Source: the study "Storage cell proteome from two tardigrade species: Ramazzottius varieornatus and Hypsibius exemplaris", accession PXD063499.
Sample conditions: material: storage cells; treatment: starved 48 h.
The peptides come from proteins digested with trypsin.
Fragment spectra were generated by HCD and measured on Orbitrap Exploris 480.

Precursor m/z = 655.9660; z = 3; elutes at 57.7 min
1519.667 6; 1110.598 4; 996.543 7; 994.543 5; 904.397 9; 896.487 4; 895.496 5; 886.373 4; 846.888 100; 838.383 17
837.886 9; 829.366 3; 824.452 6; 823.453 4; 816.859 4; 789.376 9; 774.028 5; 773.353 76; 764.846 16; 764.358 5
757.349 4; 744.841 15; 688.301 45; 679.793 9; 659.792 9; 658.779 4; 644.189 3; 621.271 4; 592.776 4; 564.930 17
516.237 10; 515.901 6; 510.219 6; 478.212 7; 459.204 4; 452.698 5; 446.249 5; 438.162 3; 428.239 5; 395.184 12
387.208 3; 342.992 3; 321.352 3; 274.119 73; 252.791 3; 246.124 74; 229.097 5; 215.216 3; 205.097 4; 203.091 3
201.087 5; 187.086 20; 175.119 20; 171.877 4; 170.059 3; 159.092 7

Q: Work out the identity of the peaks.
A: {"y1": 175.119, "y3": 446.249, "y6++": 395.184, "y7": 904.397, "y7++": 452.698, "y11++": 659.792, "y12++": 688.301, "y13++": 744.841, "y14++": 773.353, "y15++": 846.888, "y15+++": 564.930, "b2": 274.119, "b4": 478.212, "y3-H2O": 428.239, "y7-H2O": 886.373, "y12-NH3++": 679.793, "y14-NH3++": 764.846, "y15-H2O++": 837.886, "y15-NH3++": 838.383, "a2": 246.124, "int FG": 205.097, "imm. W": 159.092}

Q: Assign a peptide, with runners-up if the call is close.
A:
- SWFGLGGNKDDNNDRDR | confident